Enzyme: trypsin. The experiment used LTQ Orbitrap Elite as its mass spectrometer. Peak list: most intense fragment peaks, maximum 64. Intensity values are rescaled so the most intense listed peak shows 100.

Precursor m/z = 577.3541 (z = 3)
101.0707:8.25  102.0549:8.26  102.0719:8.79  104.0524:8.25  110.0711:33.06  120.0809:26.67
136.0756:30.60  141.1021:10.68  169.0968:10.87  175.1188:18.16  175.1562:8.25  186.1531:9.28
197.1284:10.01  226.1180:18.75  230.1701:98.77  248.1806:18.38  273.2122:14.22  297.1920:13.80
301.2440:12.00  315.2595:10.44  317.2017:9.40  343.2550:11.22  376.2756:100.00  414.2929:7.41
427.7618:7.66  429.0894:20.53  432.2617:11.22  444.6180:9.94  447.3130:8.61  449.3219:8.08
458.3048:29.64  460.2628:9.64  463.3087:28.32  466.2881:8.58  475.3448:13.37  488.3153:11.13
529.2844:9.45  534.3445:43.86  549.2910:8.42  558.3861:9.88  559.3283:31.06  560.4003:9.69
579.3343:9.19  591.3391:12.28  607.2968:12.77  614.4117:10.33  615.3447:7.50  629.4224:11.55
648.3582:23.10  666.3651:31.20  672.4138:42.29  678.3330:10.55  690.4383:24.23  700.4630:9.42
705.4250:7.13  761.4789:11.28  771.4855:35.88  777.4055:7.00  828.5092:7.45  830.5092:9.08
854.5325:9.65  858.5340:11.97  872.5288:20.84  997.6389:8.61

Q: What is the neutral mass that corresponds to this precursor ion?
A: It is 1729.040 Da, since (m/z − 1.00728) × 3 gives that value.

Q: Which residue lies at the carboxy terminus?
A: Lysine (K).

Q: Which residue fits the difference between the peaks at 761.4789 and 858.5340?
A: Peak-to-peak difference 97.0551; matches proline (P), residue mass 97.0528.

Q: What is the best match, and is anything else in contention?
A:
#1 [TMT6plex]-TEVLVTPAGVASK[TMT6plex] (99%)

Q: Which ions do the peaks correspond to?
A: 102.0549: E immonium, 226.1180: internal PAG, 230.1701: intact tag, 376.2756: y1, 432.2617: a2, 460.2628: b2, 463.3087: y2, 534.3445: y3, 559.3283: b3, 672.4138: b4, 690.4383: y5, 761.4789: y6, 771.4855: b5, 854.5325: b6-18, 858.5340: y7, 872.5288: b6

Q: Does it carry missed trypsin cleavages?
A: No missed sites.

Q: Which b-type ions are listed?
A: b2, b3, b4, b5 and b6.